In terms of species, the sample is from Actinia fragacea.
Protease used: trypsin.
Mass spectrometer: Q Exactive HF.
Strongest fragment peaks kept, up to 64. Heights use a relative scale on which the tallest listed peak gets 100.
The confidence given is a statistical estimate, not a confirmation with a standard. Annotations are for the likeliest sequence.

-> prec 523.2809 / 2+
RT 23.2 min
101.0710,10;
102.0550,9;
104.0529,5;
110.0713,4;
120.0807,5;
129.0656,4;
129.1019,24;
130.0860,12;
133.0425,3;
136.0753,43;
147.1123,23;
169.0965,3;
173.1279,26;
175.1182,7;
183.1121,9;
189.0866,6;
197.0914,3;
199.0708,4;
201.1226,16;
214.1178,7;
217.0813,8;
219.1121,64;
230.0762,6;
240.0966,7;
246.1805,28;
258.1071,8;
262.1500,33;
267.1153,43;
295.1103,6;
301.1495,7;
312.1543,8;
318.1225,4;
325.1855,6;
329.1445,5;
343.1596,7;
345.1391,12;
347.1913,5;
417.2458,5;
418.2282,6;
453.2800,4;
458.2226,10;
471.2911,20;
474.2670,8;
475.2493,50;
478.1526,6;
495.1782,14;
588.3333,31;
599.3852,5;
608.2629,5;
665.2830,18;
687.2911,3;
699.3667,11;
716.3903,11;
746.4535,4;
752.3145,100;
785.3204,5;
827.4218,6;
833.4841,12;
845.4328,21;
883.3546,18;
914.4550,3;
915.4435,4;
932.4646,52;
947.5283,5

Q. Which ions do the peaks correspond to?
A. 147.11: y1; 246.18: y2; 418.23: y4; 475.25: y5; 588.33: y6; 716.39: y7; 845.43: y8; 932.46: y9; 201.12: b2; 458.22: b4; 129.10: y1-18; 130.09: y1-17; 699.37: y7-17; 827.42: y8-18; 914.46: y9-18; 915.44: y9-17; 183.11: b2-18; 312.15: b3-18; 173.13: a2; 230.08: int. GGD; 329.14: int. GGDV; 343.16: int. IGGD; 345.14: int. SEQ; 101.07: Imm-Q; 102.06: Imm-E

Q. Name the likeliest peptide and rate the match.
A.
1. ISEQIGGDVK (very high, 99%)

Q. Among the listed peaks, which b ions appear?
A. b2 and b4.